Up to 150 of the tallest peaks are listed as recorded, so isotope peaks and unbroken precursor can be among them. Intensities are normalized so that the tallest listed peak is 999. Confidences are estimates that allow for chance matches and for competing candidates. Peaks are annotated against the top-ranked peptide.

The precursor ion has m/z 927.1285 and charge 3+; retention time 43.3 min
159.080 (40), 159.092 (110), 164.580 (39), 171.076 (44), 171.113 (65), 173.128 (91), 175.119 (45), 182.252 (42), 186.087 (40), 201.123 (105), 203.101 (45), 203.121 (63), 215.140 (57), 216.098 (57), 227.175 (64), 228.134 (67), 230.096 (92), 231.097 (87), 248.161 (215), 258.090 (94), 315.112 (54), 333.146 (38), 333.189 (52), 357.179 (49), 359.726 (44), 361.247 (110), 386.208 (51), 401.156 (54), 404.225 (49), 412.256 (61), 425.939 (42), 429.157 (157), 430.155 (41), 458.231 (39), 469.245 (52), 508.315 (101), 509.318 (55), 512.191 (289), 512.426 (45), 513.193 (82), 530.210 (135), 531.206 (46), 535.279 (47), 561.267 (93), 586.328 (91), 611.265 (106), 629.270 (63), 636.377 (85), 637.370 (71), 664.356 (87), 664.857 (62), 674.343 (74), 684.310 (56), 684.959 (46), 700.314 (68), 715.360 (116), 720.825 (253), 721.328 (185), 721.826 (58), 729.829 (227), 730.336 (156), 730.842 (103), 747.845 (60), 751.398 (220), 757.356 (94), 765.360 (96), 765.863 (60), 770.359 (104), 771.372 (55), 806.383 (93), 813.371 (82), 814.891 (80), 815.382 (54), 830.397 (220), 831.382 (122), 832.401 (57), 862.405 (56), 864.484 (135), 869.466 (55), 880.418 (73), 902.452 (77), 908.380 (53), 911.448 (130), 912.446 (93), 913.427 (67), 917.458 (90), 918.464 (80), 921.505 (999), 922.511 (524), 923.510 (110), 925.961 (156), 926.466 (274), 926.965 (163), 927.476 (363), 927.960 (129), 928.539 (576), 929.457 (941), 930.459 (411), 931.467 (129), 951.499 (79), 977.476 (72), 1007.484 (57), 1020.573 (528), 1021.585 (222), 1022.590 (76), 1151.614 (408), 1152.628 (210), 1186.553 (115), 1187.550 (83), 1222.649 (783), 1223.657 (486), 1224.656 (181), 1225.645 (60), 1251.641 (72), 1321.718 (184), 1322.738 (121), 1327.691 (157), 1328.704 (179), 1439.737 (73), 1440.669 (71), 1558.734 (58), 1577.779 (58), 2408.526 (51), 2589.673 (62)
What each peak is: 171.113 is internal VA, 173.128 is internal TV-CO, 201.123 is internal TV, 203.101 is internal ET-CO, 215.140 is internal IT, 216.098 is internal NT, 230.096 is internal PC[+57.0215]-CO, 231.097 is internal ET, 248.161 is y2, 258.090 is internal PC[+57.0215], 315.112 is internal PC[+57.0215]G, 357.179 is internal LDQ, 361.247 is y3, 386.208 is b3, 429.157 is internal PC[+57.0215]GN, 469.245 is b4-H2O, 508.315 is y4, 509.318 is y4 13C, 586.328 is b5, 629.270 is internal PC[+57.0215]GNTV, 636.377 is y5, 715.360 is b6, 720.825 is b13-H2O^2, 721.328 is b13-H2O^2 13C, 721.826 is b13-H2O^2 13C2, 729.829 is b13^2, 730.336 is b13^2 13C, 730.842 is b13^2 13C2, 751.398 is y6, 770.359 is b14-H2O^2, 806.383 is b15-NH3^2, 813.371 is b7-NH3, 814.891 is b15^2, 830.397 is b7, 864.484 is y7, 880.418 is b16^2, 911.448 is b8-H2O, 912.446 is b8-H2O 13C, 917.458 is y17-NH3^2, 921.505 is y8, 922.511 is y8 13C, 923.510 is y8 13C2, 929.457 is b8, 930.459 is b8 13C, 931.467 is b8 13C2, 1020.573 is y9, 1021.585 is y9 13C, 1022.590 is y9 13C2, 1151.614 is y10, 1186.553 is b10, 1187.550 is b10 13C, 1222.649 is y11, 1223.657 is y11 13C, 1224.656 is y11 13C2, 1321.718 is y12, 1440.669 is b13-H2O
Top hit: KQETVEDVPC[+57.0215]GNTVAMVGLDQFITK
Reliability: confident
Modifications: carbamidomethylation on C10; Chemical formula: C119H195N31O41S2; Precursor mass error: +2.5 ppm; Cleavages seen: 17 of 24

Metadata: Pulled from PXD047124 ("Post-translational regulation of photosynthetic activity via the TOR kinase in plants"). The sample derives from Nicotiana benthamiana. Digestion: trypsin. Data were collected with HCD fragmentation on Q Exactive.